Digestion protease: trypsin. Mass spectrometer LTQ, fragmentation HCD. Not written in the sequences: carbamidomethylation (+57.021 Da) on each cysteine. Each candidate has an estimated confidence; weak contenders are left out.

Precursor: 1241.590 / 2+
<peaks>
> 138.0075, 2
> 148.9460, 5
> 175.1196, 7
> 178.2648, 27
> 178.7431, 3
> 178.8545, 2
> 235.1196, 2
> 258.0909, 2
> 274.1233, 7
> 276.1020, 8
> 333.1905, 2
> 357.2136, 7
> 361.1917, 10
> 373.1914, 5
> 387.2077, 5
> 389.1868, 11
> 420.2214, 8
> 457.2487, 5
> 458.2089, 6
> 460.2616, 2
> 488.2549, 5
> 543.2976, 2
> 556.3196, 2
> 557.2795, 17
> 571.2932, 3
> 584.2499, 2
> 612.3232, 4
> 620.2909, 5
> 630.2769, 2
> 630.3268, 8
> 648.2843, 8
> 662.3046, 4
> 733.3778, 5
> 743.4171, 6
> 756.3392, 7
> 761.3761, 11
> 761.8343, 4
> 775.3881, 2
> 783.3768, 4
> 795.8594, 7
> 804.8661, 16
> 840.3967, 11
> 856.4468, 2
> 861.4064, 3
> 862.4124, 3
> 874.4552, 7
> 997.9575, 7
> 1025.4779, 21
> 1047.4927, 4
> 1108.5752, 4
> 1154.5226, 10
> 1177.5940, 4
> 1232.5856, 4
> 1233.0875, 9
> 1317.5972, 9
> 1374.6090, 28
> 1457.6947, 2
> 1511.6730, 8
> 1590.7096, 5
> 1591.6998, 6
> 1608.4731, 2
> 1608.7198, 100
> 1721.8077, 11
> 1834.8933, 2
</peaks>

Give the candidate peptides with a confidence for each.
MSGLVCLLPHGYEGQGPEHSSAR - 0.99

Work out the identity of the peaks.
175.1196 (y1 +R), 333.1905 (y3 +SA), 420.2214 (y4 +S), 557.2795 (y5 +H), 783.3768 (y7 +PE), 840.3967 (y8 +G), 1025.4779 (y10 +GQ), 1154.5226 (y11 +E), 1317.5972 (y12 +Y), 1374.6090 (y13 +G), 1511.6730 (y14 +H), 756.3392 (y14 2+), 1608.7198 (y15 +P), 804.8661 (y15 2+), 1721.8077 (y16 +L), 861.4064 (y16 2+), 1834.8933 (y17 +L), 997.9575 (y18 2+ +C), 1047.4927 (y19 2+ +V), 276.1020 (b3 +MSG), 389.1868 (b4 +L), 488.2549 (b5 +V), 648.2843 (b6 +C), 761.3761 (b7 +L), 874.4552 (b8 +L), 1108.5752 (b10 +PH), 1457.6947 (b13 +GYE), 1590.7096 (y15-H2O), 1591.6998 (y15-NH3), 795.8594 (y15-H2O 2+), 258.0909 (b3-H2O), 630.2769 (b6-H2O), 856.4468 (b8-H2O), 361.1917 (a4), 460.2616 (a5), 620.2909 (a6), 733.3778 (a7), 1232.5856 (precursor-H2O 2+), 1233.0875 (precursor-NH3 2+), 235.1196 (internal PH), 274.1233 (internal CL), 357.2136 (internal SGLV), 373.1914 (internal LVC), 387.2077 (internal CLL), 584.2499 (internal PHGYE)

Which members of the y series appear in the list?
y1, y3, y4, y5, y7, y8, y10, y11, y12, y13, y14, y15, y16, y17, y18 and y19.

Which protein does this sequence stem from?
2-oxoglutarate dehydrogenase E1 component (sucA, Q2K3F2), residues 760 to 782.

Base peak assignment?
The peak at m/z 1608.7198 belongs to y15, i.e. the last 15 residues (PHGYEGQGPEHSSAR), charge 1+.